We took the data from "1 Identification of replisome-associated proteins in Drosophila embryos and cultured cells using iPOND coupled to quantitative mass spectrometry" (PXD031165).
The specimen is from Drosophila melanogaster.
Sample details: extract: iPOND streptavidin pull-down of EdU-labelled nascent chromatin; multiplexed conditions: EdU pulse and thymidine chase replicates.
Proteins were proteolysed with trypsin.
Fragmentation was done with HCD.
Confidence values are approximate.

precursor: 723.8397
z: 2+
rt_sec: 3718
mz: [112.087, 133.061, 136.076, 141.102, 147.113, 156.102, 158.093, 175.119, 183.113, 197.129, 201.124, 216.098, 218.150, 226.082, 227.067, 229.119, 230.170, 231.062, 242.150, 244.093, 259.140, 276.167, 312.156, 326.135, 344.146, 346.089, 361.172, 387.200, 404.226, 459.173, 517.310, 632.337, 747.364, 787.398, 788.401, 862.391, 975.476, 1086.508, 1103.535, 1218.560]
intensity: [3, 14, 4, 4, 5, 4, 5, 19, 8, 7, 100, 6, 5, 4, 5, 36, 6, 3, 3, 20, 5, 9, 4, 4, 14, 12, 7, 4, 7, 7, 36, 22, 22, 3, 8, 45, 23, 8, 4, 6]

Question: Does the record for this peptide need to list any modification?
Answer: Negative.

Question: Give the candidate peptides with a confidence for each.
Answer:
#1 DLDQIDDDLQTR 99%

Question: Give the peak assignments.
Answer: immonium R-NH3 (112.087), y1-NH3 (158.093), y1 (175.119), a2 (201.124), int. DQ-CO (216.098), b2 (229.119), int. DD (231.062), int. QI (242.150), int. DQ (244.093), y2-NH3 (259.140), y2 (276.167), b3-H2O (326.135), b3 (344.146), int. DDD (346.089), y3-NH3 (387.200), y3 (404.226), int. IDDD (459.173), y4 (517.310), y5 (632.337), y6 (747.364), y7 (862.391), y8 (975.476), y9-NH3 (1086.508), y9 (1103.535), y10 (1218.560)

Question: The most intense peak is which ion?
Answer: The signal at m/z 201.124 corresponds to a2, namely the first 2 residues (DL), charge 1+, minus CO.

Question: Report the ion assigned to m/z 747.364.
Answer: The annotation at m/z 747.364 is y6, which stands for the last 6 residues (DDLQTR), charge 1+.

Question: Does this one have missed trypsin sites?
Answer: No missed sites.

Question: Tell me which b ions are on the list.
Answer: b2 and b3.